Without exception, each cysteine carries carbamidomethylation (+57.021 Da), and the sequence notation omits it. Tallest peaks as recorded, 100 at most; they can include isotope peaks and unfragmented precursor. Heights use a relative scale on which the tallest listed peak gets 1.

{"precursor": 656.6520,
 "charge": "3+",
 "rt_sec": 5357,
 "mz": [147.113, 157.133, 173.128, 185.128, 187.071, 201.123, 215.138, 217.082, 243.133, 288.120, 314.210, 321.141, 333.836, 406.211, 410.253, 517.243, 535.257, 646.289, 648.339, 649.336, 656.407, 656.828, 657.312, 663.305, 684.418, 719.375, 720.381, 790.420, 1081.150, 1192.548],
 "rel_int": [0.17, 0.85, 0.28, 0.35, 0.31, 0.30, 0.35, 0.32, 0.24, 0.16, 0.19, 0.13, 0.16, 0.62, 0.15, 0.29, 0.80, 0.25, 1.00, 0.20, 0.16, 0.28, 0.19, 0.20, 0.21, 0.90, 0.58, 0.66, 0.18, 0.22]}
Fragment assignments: [(147.113, "y1"), (157.133, "a2"), (173.128, "internal LS-CO"), (185.128, "b2"), (187.071, "internal AD"), (201.123, "internal LS"), (215.138, "internal LE-CO"), (217.082, "internal DT"), (243.133, "internal LE"), (288.120, "internal ADT"), (406.211, "y3"), (517.243, "y4-H2O"), (535.257, "y4"), (646.289, "b6-NH3"), (648.339, "y5"), (663.305, "b6"), (719.375, "y6"), (720.381, "y6+i"), (790.420, "y7"), (1192.548, "y11")]
Candidate sequences:
* ALSYNNIADTDAALECVK (99%)
Molecular formula: C83H134N22O31S; Monoisotopic mass: 1966.9306 Da; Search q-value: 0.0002; Order not shown by the fragments: A1-L2, S3-N6, A8-D11, C16-V17

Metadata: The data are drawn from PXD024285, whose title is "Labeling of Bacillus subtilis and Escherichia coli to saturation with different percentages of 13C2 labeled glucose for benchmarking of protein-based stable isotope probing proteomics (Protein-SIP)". The study's record names Escherichia coli and Bacillus subtilis subsp. subtilis 6051-HGW. Cell pellets lysed in SDS/DTT buffer at 95 °C, FASP tryptic digestion; 400-800 ng peptides on C18 precolumn and 50 cm PepMap C18 column, 140 min gradient, Q Exactive Plus, MS1 resolution 70,000, data-dependent MS/MS. Sample conditions: strain: K12; material: cells; medium: M9 minimal medium with glucose; treatment: glucose-2-13C labeling; dose: 0% 13C2 glucose (natural abundance). The peptides result from digestion with trypsin. Instrument: Q Exactive Plus; fragmentation: HCD.